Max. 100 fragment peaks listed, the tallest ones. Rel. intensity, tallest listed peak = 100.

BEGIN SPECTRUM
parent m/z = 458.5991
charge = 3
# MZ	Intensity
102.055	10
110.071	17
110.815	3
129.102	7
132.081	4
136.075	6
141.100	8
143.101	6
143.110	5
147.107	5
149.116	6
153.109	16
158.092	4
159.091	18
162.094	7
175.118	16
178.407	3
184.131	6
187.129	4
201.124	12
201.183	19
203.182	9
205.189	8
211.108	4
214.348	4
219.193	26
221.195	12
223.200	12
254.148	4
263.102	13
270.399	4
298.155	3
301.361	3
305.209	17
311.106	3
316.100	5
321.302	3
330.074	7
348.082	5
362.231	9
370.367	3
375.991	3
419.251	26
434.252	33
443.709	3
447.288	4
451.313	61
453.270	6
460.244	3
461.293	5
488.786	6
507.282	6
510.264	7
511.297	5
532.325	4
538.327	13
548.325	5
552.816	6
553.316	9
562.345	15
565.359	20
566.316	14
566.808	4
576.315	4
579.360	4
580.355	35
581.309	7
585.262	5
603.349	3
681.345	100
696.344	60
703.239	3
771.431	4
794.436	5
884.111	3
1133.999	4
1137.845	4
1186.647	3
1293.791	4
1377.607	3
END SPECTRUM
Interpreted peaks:
mz,ion
451.313,y1
580.355,y2
362.231,b1
419.251,b2
566.316,b3
681.345,b4
562.345,y2-H2O
538.327,a3
102.055,imm E
305.209,tag ion
Top hit: [+304.2054]-GGFDIEK[+304.2054]
Confidence in the match: secure
Modified residues: an iTRAQ 8-plex tag on the N-terminus and an iTRAQ 8-plex tag on K7; Elemental formula: C48[13C]14H100N14[15N]2O18; Explained intensity: 35%; Cleavages seen: 6 of 6; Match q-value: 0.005; Source protein: Phosphofructokinase domain-containing protein (PTTT1_LOCUS18277, A0A8J9S3Q8); Neutral mass: 1372.775 Da

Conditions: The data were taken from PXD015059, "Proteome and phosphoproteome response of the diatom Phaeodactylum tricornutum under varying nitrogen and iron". Origin (species): Phaeodactylum tricornutum. Recorded for this sample: material: cells. The peptides come from proteins digested with trypsin. The instrument in this experiment was LTQ Orbitrap Velos.